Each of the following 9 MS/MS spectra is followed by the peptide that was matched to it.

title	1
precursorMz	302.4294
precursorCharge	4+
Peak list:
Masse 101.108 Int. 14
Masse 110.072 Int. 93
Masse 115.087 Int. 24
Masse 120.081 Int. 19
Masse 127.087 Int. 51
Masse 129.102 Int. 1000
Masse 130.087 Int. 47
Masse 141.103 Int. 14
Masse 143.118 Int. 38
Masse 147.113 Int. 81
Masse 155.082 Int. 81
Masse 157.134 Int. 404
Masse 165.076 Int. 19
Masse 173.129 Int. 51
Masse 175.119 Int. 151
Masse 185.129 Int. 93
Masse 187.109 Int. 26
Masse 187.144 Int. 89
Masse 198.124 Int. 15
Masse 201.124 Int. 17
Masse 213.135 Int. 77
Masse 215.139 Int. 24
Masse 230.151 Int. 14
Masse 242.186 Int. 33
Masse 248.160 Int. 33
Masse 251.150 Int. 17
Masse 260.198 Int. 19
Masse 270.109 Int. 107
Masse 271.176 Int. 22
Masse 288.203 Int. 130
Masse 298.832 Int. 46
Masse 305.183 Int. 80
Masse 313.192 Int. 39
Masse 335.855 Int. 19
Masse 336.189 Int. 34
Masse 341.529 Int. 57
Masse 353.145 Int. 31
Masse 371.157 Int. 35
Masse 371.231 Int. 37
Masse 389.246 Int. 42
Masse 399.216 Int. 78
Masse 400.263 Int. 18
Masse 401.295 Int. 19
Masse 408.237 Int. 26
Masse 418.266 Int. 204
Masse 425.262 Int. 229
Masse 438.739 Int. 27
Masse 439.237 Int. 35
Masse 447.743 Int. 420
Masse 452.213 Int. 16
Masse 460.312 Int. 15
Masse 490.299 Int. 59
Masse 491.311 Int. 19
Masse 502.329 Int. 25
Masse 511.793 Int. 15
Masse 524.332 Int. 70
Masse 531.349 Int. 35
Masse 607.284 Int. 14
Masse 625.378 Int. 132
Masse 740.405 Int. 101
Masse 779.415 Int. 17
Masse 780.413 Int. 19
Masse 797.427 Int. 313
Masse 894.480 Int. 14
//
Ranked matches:
  AIKPGDTVHLR: 99%
Identified fragments:
immonium K 101.108
immonium H 110.072
internal PG-CO 127.087
internal PG 155.082
a2 157.134
internal TV-CO 173.129
y1 175.119
b2 185.129
internal TV 201.124
y3^2 213.135
internal IK 242.186
internal HL 251.150
internal PGD 270.109
y2-NH3 271.176
y2 288.203
y8^3 298.832
y5^2 313.192
y9^3 341.529
internal PGDT 371.157
y7^2 399.216
y3-NH3 408.237
y3 425.262
y8-H2O^2 438.739
y8^2 447.743
y9^2 511.793
y4 524.332
internal PGDTVH 607.284
y5 625.378
y6 740.405
y7-H2O 779.415
y7 797.427
y8 894.480

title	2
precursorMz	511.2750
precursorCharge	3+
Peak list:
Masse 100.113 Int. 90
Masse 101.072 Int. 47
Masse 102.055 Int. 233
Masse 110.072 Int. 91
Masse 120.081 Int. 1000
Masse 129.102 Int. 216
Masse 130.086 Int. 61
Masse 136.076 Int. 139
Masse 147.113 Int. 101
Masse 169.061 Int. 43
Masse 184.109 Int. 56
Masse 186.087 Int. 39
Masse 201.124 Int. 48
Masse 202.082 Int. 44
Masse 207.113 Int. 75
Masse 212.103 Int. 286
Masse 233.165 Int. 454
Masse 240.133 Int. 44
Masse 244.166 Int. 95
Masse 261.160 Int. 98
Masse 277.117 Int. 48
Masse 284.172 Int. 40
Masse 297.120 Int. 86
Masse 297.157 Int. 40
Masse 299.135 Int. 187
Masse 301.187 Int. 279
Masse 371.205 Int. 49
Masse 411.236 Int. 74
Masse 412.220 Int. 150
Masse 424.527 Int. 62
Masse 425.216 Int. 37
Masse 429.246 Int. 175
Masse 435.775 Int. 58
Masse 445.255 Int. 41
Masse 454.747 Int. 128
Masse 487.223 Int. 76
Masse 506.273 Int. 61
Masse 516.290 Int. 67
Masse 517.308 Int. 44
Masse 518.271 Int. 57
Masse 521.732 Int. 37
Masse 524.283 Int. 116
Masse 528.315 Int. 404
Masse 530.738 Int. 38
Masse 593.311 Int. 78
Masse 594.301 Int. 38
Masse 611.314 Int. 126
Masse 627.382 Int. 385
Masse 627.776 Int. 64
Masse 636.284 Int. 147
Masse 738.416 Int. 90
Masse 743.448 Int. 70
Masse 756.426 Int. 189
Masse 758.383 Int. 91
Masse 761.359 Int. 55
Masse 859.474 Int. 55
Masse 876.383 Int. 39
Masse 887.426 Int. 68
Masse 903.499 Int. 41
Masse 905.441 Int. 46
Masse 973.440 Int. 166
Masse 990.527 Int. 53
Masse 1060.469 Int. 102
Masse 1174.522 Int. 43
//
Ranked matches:
  EGQKVSFEVVQGPK: 99%
Identified fragments:
immonium Q 101.072
a1 102.055
immonium F 120.081
y1-H2O 129.102
y1-NH3 130.086
y1 147.113
b2-H2O 169.061
internal GQ 186.087
y2 244.166
internal FE 277.117
b3-H2O 297.120
y3 301.187
y4-H2O 411.236
y4-NH3 412.220
b4-H2O 425.216
y4 429.246
b5-H2O 524.283
y5 528.315
b6-H2O 611.314
y6 627.382
y7-H2O 738.416
y7 756.426
b7-H2O 758.383
b8-H2O 887.426
y8 903.499
b8 905.441
y9 990.527

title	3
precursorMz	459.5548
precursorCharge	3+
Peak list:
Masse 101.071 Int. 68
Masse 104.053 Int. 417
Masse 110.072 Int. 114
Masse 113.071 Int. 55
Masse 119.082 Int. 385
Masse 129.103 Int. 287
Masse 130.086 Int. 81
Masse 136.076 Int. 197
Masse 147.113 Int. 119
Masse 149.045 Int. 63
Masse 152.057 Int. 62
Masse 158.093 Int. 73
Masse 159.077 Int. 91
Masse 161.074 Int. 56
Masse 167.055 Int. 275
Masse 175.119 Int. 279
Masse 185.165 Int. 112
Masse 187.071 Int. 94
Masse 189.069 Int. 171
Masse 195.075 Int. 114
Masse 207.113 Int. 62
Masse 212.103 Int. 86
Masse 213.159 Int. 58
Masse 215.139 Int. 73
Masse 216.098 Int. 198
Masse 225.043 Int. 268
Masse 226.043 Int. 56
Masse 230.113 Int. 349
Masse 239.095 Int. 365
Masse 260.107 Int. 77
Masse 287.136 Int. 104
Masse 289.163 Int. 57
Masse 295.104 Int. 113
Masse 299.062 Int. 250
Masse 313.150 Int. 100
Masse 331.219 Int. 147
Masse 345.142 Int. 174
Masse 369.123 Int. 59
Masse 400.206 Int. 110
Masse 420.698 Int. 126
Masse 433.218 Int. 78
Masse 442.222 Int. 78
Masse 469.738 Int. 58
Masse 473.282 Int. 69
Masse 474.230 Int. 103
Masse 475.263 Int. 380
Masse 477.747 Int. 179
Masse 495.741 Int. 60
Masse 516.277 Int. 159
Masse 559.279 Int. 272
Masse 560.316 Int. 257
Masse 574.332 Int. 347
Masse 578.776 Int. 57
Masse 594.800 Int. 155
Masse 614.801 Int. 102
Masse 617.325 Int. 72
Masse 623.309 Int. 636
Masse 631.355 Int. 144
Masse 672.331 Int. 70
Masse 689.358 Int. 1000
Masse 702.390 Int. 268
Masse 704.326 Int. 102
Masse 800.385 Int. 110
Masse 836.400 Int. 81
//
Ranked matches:
  MGAYASHGGVDRR: 99%
Identified fragments:
immonium M 104.053
immonium H 110.072
immonium Y 136.076
y1-NH3 158.093
a2 161.074
y1 175.119
b2 189.069
b3 260.107
y2 331.219
y8-H2O^2 433.218
y9^2 477.747
y10^2 559.279
y11^2 594.800
y12-NH3^2 614.801
y12^2 623.309

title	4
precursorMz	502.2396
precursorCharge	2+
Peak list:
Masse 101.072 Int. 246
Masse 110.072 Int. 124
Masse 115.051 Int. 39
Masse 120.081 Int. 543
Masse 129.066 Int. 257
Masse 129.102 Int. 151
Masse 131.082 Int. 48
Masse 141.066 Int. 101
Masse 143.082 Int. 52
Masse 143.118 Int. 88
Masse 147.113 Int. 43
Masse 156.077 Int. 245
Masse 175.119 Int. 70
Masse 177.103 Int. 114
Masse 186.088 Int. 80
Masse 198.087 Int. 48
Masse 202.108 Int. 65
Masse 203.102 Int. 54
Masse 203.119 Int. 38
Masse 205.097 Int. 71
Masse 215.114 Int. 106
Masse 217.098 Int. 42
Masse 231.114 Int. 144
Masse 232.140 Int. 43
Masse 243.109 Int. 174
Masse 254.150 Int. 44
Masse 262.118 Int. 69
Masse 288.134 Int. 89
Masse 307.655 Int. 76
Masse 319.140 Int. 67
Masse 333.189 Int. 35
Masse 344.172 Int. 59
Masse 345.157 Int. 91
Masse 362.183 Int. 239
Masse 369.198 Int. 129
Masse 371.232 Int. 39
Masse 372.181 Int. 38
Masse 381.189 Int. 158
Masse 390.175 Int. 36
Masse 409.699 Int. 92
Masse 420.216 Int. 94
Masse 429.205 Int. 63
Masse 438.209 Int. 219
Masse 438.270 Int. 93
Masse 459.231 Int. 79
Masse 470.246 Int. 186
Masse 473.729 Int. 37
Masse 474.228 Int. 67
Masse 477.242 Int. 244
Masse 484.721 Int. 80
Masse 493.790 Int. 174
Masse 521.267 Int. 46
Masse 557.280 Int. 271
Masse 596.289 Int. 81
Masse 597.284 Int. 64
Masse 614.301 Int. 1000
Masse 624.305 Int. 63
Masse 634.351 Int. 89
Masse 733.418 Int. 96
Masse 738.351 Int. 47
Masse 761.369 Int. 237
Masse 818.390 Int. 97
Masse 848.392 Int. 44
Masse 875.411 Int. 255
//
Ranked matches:
  GAGGFGSTGRH: 99%
Identified fragments:
a2 101.072
immonium H 110.072
internal GG 115.051
immonium F 120.081
b2 129.066
y1 156.077
internal GF-CO 177.103
b3 186.088
internal GF 205.097
a4 215.114
b4 243.109
internal GGF 262.118
y6^2 307.655
internal GGFG 319.140
a5 362.183
y3 369.198
y7-H2O^2 372.181
y7^2 381.189
b5 390.175
y8^2 409.699
y9-H2O^2 429.205
y9^2 438.209
y4 470.246
y10^2 473.729
y5 557.280
y6-H2O 596.289
y6 614.301
y7 761.369
y8 818.390
y9 875.411

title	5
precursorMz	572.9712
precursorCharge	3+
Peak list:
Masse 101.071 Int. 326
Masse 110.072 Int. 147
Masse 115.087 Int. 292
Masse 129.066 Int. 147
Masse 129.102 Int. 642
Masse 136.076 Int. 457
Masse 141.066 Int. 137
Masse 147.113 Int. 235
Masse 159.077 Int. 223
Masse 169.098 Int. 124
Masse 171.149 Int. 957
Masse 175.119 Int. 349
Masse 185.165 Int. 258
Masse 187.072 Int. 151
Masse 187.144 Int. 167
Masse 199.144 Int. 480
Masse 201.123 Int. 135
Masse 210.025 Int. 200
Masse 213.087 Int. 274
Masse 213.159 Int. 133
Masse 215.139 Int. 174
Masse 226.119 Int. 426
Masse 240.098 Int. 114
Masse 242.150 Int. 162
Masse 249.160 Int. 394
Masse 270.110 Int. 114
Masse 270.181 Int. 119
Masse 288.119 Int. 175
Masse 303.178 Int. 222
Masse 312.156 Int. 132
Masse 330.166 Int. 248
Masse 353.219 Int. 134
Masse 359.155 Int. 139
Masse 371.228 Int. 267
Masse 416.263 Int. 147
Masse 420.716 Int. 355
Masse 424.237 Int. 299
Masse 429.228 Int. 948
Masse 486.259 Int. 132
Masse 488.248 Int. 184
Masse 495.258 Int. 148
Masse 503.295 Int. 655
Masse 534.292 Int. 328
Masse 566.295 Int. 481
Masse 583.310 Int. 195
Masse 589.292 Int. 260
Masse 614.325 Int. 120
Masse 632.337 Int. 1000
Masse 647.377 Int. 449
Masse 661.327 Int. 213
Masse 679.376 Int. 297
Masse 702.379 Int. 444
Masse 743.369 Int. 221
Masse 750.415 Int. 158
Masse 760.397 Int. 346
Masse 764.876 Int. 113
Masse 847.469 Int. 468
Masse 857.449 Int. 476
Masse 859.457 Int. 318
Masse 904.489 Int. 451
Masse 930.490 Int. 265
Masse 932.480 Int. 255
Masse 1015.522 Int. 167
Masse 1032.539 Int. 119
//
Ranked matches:
  VVATDAQQGPALANYAK: 99%
Identified fragments:
immonium Q 101.071
y1-H2O 129.102
immonium Y 136.076
y1 147.113
a2 171.149
b2 199.144
y2-NH3 201.123
internal GPA 226.119
internal ATD-H2O 270.110
b3 270.181
internal ATD 288.119
b4-H2O 353.219
internal ATDA 359.155
b4 371.228
y8^2 424.237
b5 486.259
y4 495.258
y5 566.295
y6 679.376
y7 750.415
y8 847.469
y9 904.489
y10-NH3 1015.522
y10 1032.539

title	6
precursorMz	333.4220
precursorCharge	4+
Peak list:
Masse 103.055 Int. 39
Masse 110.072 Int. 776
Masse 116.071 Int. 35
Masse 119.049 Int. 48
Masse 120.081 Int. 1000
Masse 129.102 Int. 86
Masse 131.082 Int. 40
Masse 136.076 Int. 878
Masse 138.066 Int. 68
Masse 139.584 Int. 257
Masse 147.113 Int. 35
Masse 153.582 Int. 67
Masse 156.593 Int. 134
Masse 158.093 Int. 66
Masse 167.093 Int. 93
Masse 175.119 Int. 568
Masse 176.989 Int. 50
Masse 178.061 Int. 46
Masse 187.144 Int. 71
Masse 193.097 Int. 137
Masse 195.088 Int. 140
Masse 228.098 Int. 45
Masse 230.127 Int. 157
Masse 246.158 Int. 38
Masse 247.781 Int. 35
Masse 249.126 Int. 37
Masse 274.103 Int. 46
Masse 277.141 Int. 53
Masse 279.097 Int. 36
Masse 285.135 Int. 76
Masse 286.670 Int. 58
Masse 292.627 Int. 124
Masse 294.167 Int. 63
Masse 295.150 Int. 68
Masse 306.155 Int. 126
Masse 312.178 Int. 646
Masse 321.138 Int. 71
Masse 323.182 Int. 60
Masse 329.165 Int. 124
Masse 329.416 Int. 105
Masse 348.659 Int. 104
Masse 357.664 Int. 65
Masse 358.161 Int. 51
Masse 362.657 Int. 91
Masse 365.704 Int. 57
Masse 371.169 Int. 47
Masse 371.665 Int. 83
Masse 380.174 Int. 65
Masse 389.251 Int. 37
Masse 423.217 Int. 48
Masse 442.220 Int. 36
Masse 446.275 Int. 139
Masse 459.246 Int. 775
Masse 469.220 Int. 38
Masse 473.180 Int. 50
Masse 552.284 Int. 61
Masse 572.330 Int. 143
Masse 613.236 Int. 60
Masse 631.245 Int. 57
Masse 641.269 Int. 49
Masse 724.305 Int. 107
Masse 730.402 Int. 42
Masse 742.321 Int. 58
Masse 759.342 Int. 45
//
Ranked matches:
  KGHYDGTIFHR: 99%
Identified fragments:
immonium H 110.072
immonium F 120.081
immonium Y 136.076
b3-NH3^2 153.582
y2^2 156.593
y1-NH3 158.093
internal GH-CO 167.093
y1 175.119
internal GH 195.088
y3^2 230.127
internal DGT 274.103
internal YD 279.097
internal FH 285.135
y4^2 286.670
b5-NH3^2 292.627
y2-H2O 294.167
y2-NH3 295.150
b3-NH3 306.155
y2 312.178
b6-NH3^2 321.138
b3 323.182
p-NH3^4 329.165
p-NH3^4 13C 329.416
y6^2 365.704
b7-H2O^2 371.169
b7-NH3^2 371.665
b7^2 380.174
y7^2 423.217
y3-NH3 442.220
y3 459.246
b4-NH3 469.220
internal GHYD 473.180
y4 572.330
b6-NH3 641.269
y6 730.402
b7-NH3 742.321
b7 759.342

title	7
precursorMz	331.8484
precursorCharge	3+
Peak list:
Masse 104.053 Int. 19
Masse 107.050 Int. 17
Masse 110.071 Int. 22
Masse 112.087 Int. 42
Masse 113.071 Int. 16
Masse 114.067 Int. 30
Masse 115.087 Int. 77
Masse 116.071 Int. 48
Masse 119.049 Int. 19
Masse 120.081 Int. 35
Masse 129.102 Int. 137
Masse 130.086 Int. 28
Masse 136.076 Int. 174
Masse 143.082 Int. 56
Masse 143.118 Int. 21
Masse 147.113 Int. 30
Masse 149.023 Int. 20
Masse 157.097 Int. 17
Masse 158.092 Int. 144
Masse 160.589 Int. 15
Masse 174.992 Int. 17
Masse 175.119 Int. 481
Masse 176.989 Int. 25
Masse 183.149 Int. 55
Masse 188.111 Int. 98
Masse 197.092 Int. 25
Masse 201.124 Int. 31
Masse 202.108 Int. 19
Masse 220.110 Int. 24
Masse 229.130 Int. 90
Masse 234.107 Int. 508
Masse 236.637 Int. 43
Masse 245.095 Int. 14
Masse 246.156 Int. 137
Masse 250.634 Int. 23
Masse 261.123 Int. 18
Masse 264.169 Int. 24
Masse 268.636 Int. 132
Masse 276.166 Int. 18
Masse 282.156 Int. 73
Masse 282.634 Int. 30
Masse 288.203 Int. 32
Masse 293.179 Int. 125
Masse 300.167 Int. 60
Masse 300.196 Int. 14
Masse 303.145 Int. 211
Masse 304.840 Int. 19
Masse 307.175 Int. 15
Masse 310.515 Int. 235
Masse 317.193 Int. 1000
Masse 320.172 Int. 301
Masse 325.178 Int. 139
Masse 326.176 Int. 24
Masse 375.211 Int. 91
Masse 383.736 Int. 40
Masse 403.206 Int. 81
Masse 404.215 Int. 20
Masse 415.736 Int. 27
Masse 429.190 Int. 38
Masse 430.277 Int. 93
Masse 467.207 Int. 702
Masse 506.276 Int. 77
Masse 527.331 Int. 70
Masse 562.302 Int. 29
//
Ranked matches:
  YRM(+15.99)PLAAR: 99%
Identified fragments:
immonium M 104.053
immonium R-NH3 112.087
internal AA-CO 115.087
immonium Y 136.076
internal AA 143.082
y1-NH3 158.092
b2^2 160.589
y1 175.119
y2-NH3 229.130
b3^2 234.107
internal M(+15.99)P 245.095
y2 246.156
y5^2 264.169
b4^2 282.634
y3-NH3 300.167
b2-NH3 303.145
p-CH4SO^3 310.515
y3 317.193
b2 320.172
p-NH3^3 326.176
y7-CH4SO^2 383.736
b3-CH4SO 403.206
y7^2 415.736
y4 430.277
b3 467.207
y5 527.331

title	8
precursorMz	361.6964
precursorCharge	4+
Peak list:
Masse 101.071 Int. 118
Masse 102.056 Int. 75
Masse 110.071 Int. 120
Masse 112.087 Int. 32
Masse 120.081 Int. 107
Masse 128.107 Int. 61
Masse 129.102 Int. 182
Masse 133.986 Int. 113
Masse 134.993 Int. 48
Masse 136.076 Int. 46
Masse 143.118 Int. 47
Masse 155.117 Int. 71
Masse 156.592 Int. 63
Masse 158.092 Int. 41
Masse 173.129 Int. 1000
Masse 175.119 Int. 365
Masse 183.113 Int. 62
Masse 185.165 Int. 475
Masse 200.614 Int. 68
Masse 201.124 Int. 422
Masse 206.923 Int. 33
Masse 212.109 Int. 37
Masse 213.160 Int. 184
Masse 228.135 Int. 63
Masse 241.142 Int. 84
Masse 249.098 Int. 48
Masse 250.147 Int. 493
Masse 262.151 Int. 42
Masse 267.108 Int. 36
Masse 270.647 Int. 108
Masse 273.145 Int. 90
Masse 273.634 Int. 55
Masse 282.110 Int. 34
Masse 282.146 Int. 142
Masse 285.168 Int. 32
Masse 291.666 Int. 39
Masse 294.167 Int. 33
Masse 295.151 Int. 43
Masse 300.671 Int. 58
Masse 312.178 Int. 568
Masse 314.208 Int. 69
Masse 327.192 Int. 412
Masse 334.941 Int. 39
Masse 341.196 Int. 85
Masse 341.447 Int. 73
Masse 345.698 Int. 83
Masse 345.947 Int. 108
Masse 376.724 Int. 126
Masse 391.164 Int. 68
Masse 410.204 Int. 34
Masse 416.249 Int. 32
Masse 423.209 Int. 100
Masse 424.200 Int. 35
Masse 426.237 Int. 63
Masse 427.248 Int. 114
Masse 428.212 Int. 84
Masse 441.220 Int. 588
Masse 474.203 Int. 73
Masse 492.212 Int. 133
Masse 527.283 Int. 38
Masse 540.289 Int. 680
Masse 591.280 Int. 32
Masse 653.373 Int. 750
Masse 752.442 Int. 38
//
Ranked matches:
  M(+15.99)DKTVTVLVEHR: 99%
Identified fragments:
immonium E 102.056
immonium H 110.071
immonium R-NH3 112.087
y2^2 156.592
y1-NH3 158.092
internal TV-CO 173.129
y1 175.119
internal TV-H2O 183.113
internal VL-CO 185.165
internal TV 201.124
y3-H2O^2 212.109
internal VL 213.160
internal EH-H2O 249.098
internal EH 267.108
y4^2 270.647
y7^3 285.168
y2-H2O 294.167
y2-NH3 295.151
y2 312.178
internal TVL 314.208
y5^2 327.192
p-CH4SO^4 345.698
p-CH4SO^4 13C 345.947
y6^2 376.724
b3 391.164
y3-H2O 423.209
y7^2 427.248
b4-CH4SO 428.212
y3 441.220
b4-H2O 474.203
b4 492.212
b5-CH4SO 527.283
y4 540.289
b5 591.280
y5 653.373
y6 752.442

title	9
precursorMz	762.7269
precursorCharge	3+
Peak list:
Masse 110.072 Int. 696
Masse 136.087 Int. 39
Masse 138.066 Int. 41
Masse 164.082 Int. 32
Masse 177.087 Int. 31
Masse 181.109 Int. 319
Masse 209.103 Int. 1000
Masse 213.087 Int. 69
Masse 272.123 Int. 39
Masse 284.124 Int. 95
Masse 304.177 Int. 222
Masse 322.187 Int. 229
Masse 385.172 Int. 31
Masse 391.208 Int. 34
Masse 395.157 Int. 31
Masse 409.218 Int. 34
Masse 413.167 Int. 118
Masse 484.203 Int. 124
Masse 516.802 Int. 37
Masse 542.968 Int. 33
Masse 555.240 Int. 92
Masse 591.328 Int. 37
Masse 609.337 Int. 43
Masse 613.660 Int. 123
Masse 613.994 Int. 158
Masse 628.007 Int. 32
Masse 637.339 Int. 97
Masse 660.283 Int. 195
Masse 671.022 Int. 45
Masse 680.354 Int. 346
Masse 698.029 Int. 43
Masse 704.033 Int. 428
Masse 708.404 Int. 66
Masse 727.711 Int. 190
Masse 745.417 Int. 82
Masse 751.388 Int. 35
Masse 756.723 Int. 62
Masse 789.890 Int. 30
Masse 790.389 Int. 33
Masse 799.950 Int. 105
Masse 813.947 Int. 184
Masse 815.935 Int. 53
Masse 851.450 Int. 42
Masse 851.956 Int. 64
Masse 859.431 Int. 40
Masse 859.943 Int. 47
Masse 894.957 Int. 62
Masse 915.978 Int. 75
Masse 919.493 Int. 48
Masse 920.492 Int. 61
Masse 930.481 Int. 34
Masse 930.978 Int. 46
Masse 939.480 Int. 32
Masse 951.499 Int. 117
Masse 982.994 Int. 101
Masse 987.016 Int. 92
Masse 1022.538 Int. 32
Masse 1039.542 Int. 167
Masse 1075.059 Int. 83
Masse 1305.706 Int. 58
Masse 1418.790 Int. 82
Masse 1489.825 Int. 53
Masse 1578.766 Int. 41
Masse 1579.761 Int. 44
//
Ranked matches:
  HAISTVVPARPVNFHPDAEAAS: 90%
Identified fragments:
immonium H 110.072
y2 177.087
a2 181.109
b2 209.103
internal PD 213.087
internal AEA 272.123
internal PDA 284.124
b3-H2O 304.177
b3 322.187
b4-H2O 391.208
b4 409.218
internal PDAE 413.167
internal PDAEA 484.203
b10^2 516.802
internal PDAEAA 555.240
b6-H2O 591.328
b6 609.337
y7 660.283
b7 708.404
b14^2 745.417
p-H2O^3 756.723
y15^2 789.890
y15^2 13C 790.389
b15^2 813.947
y18-H2O^2 930.481
y18-H2O^2 13C 930.978
y18^2 939.480
y19^2 982.994
y20^2 1039.542
y21^2 1075.059
b14 1489.825
y15 1578.766
y15 13C 1579.761

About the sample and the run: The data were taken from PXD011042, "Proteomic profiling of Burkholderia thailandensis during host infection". Organisms in this study: Homo sapiens and Burkholderia thailandensis. Click reaction with biotin-alkyne and streptavidin enrichment; short SDS-PAGE lane cut into 10 bands, in-gel trypsin digestion; nanoLC C18 coupled to Q Exactive, data-dependent top-15, label-free spectral counting. Proteins were subjected to digestion with trypsin. Analysis was carried out on Q Exactive.